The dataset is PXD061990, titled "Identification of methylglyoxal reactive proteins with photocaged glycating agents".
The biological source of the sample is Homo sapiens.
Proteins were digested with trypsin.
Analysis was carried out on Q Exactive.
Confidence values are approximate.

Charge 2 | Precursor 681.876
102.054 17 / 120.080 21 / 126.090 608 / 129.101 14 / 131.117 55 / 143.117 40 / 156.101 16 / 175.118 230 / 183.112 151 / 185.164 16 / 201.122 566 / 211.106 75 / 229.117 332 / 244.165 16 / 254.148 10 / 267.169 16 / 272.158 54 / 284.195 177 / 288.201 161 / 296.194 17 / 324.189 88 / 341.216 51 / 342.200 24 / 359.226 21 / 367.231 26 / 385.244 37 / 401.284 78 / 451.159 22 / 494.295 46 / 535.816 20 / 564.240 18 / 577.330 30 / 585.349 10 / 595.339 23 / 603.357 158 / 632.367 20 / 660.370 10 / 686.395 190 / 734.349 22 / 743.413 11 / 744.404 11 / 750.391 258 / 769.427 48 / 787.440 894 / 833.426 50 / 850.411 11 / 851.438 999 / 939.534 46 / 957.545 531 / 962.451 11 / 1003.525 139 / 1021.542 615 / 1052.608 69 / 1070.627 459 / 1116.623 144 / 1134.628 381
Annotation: 102.054 = a1 | 175.118 = y1 | 201.122 = a2 | 211.106 = b2-H2O | 229.117 = b2 | 288.201 = y2 | 324.189 = b3-H2O | 342.200 = b3 | 401.284 = y3 | 585.349 = y4-H2O | 603.357 = y4 | 962.451 = b7 | 1003.525 = y7-H2O | 1021.542 = y7 | 1116.623 = y8-H2O | 1134.628 = y8
Rank 1: EVLK(cm)TMW(ox)LLR
Probability correct: 0.55
Close rivals: none of these (prob. 0.45)
Observed mass: 1361.737 Da